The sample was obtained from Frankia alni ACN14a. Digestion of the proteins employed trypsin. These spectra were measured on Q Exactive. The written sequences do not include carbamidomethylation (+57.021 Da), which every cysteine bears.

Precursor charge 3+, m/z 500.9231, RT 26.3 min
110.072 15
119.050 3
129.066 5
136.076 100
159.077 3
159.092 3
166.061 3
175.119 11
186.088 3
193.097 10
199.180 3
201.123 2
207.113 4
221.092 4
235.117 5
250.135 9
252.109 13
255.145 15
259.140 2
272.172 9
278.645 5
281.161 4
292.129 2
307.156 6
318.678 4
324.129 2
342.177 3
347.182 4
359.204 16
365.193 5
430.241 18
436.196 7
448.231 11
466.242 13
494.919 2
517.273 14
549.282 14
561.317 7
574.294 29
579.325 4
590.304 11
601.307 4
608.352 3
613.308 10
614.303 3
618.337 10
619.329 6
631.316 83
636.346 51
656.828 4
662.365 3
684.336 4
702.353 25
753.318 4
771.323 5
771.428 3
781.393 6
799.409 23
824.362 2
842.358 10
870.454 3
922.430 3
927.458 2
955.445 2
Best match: HNLTIGYAGGSASPR
Assignment confidence: near certain
Modified residues: none
Explained intensity: 85%
Bonds covered: 13 of 14
From protein: Serine O-acetyltransferase (FRAAL6257, Q0RCE5)
Residues: 161-175
Taxon: Frankia alni
Order not shown by the fragments: H1-N2
Fragment annotation:
y1: 175.119
y2: 272.172
y3: 359.204
y4: 430.241
y5: 517.273
y5++: 259.140
y6: 574.294
y7: 631.316
y8: 702.353
y10: 922.430
b2: 252.109
b3: 365.193
b4: 466.242
b5: 579.325
b6: 636.346
b6++: 318.678
b7: 799.409
b8: 870.454
y2-NH3: 255.145
y3-NH3: 342.177
y4-NH3++: 207.113
y5-H2O++: 250.135
y6-H2O++: 278.645
y7-H2O: 613.308
y7-H2O++: 307.156
y8-H2O: 684.336
b3-H2O: 347.182
b4-H2O: 448.231
b5-H2O: 561.317
b5-H2O++: 281.161
b6-H2O: 618.337
b7-H2O: 781.393
a6: 608.352
precursor-H2O+++: 494.919
internal AG: 129.066
internal SA: 159.077
internal AGG: 186.088
internal GY-CO: 193.097
internal GY: 221.092
internal GYA: 292.129
imm(H): 110.072
imm(Y): 136.076
Probably co-isolated: EGRPSEDAILTCR/3 at m/z 501.91, with y3 436.196, y4 549.282, y5 662.365, b7 771.323, b8 842.358, b9 955.445